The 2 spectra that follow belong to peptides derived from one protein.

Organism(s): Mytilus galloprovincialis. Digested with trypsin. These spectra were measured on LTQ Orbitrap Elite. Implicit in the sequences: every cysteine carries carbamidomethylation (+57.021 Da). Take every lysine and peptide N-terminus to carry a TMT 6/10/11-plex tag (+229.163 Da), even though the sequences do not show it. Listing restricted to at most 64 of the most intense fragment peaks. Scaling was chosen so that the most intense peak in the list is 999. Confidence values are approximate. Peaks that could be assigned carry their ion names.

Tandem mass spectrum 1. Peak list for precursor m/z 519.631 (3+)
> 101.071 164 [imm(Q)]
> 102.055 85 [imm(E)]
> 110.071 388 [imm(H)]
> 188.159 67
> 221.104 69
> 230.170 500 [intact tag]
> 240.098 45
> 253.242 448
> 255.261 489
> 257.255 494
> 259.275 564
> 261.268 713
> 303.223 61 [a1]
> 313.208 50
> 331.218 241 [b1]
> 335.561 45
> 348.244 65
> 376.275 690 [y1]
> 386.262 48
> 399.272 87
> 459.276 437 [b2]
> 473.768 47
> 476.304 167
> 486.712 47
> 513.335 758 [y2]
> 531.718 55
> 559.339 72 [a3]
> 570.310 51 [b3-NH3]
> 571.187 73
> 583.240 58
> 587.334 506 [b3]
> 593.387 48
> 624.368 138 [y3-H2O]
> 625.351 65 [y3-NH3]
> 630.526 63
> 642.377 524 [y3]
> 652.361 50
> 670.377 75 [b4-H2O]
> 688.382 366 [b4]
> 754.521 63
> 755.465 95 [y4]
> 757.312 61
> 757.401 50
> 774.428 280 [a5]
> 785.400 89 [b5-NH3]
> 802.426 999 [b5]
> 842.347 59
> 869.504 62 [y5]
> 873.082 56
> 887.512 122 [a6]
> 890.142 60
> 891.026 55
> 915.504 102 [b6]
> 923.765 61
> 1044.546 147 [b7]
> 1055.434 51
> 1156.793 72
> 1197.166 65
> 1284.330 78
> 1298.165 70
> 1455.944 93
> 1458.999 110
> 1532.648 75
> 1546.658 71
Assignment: TQQTNIEHK (near certain, 99%)

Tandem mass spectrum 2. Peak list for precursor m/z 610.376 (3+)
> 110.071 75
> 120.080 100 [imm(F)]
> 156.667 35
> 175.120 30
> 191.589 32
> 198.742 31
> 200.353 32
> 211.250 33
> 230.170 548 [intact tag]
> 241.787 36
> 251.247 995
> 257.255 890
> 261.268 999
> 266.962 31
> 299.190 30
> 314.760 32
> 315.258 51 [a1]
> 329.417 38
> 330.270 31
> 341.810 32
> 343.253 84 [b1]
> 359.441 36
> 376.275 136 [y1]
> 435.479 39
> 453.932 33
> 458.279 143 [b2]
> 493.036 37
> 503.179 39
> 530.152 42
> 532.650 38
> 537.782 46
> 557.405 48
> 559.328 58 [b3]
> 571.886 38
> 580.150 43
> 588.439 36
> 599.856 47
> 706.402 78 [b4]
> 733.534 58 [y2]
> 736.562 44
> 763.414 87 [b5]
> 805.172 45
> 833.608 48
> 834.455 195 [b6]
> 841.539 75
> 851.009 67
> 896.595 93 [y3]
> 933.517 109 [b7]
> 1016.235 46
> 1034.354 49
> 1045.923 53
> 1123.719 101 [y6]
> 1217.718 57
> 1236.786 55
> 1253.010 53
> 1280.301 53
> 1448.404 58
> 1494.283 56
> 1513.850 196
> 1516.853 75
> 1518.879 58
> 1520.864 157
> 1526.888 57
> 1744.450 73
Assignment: LDTFGAVYKK (near certain, 99%)

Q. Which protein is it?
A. 40S ribosomal protein S7 (MGAL_10B002301, A0A8B6BRR2).

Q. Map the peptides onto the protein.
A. TQQTNIEHK (166-174), LDTFGAVYKK (175-184).

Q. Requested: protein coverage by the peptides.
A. Coverage: 19 of 199 residues, 10%.